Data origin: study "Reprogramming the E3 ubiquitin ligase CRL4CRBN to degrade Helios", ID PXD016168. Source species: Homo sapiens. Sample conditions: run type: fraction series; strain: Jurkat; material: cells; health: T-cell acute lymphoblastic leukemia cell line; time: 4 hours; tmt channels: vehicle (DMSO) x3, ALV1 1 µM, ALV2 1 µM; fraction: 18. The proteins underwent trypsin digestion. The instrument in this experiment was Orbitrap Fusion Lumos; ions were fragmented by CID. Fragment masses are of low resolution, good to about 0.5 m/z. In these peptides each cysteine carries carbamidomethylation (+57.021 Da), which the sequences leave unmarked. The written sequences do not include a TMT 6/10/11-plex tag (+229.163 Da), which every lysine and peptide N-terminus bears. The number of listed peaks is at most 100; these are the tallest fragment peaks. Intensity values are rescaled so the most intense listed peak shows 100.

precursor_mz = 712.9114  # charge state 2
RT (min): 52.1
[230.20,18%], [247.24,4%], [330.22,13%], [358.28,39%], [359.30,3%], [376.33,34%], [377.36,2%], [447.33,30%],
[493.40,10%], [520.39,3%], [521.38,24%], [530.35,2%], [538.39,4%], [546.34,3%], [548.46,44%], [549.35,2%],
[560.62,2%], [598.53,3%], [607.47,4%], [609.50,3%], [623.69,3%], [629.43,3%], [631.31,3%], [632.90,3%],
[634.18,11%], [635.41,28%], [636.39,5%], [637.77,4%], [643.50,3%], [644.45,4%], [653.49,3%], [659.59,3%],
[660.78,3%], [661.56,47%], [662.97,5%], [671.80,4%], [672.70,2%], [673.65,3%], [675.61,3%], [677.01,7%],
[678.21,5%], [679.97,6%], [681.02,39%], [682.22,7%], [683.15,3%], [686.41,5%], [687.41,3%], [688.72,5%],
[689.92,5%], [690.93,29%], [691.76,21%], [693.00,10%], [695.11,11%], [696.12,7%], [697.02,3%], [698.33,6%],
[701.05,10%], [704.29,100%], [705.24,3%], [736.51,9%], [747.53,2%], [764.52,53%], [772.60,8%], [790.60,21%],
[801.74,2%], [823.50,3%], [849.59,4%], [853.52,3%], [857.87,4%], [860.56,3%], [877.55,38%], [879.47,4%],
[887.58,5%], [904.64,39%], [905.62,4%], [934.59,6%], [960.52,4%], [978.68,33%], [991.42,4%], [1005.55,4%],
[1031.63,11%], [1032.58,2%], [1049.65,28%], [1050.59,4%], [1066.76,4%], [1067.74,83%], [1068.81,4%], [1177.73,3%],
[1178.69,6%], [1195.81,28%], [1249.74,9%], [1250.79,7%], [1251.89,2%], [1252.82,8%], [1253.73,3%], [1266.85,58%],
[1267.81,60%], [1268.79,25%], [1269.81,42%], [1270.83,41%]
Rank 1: QYNELTAK [almost certain]
Modified residues: only the fixed ones; Molecular formula: C58[13C]8H107N13[15N]2O19; Monoisotopic mass: 1423.8077 Da; Precursor mass error: +0.4 ppm; Intensity explained: 54%; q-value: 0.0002; Taxon: Homo sapiens; Precursor neutral mass: 1423.808 Da
Labelled peaks: 330.22 a1 | 358.28 b1 | 376.33 y1 | 377.36 y1+i | 447.33 y2 | 493.40 a2 | 521.38 b2 | 548.46 y3 | 549.35 y3+i | 607.47 a3 | 635.41 b3 | 636.39 b3+i | 643.50 y4-H2O | 661.56 y4 | 704.29 parent-H2O^2 | 736.51 a4 | 747.53 b4-NH3 | 764.52 b4 | 772.60 y5-H2O | 790.60 y5 | 849.59 a5 | 860.56 b5-NH3 | 877.55 b5 | 887.58 y6-NH3 | 904.64 y6 | 905.62 y6+i | 960.52 b6-H2O | 978.68 b6 | 1031.63 b7-H2O | 1049.65 b7 | 1067.74 y7 | 1068.81 y7+i